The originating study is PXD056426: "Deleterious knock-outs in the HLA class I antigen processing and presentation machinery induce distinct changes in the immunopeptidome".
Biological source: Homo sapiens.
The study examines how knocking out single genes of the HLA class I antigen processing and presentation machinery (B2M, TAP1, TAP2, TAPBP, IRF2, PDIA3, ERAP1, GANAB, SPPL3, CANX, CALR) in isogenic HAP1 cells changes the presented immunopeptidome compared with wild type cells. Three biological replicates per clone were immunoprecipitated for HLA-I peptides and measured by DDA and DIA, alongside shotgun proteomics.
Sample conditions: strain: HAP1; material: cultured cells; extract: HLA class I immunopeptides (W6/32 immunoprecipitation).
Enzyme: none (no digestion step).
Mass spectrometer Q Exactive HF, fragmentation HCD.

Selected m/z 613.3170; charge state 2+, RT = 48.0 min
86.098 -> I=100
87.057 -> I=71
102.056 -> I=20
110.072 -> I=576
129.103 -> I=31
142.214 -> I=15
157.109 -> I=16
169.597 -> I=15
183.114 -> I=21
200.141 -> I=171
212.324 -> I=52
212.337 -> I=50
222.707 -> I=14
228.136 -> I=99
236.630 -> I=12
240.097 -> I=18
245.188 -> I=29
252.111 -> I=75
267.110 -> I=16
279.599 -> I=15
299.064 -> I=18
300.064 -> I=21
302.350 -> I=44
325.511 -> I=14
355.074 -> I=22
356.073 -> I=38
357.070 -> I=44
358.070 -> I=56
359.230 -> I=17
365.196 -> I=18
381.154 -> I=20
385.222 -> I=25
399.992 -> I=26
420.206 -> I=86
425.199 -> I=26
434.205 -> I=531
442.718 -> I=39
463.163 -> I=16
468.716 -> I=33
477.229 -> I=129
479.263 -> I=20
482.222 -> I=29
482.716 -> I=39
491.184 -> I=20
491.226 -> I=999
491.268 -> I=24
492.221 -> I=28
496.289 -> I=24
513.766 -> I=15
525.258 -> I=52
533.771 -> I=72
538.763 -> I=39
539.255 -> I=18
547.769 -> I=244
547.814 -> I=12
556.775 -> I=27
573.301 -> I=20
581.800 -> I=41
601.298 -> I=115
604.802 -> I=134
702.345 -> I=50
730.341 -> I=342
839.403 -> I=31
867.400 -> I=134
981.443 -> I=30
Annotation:
86.098,immonium L/I
87.057,immonium N
102.056,immonium E
110.072,immonium H
200.141,int NL-CO
228.136,int NL
245.188,y2
252.111,int HN
267.110,int EH
359.230,y3
365.196,int HNL
381.154,int EHN
385.222,b3
425.199,b7-H2O(2+)
434.205,b7(2+)
479.263,y4-NH3
482.222,b8-H2O(2+)
482.716,b8-NH3(2+)
491.226,b8(2+)
496.289,y4
538.763,b9-H2O(2+)
539.255,b9-NH3(2+)
547.769,b9(2+)
573.301,a5
601.298,b5
604.802,precursor-NH3(2+)
702.345,a6
730.341,b6
839.403,a7
867.400,b7
981.443,b8
Sequences that fit:
  REVSEEHNLL: 99%
Modified residues: none; Elemental formula: C51H84N16O19; Theoretical neutral mass: 1224.6099 Da; Backbone bonds with an ion: 6 of 9; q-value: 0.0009; Protein: DNA polymerase delta subunit 2 (POLD2, P49005); Residues whose order the peaks leave open: R1-V3, S4-E5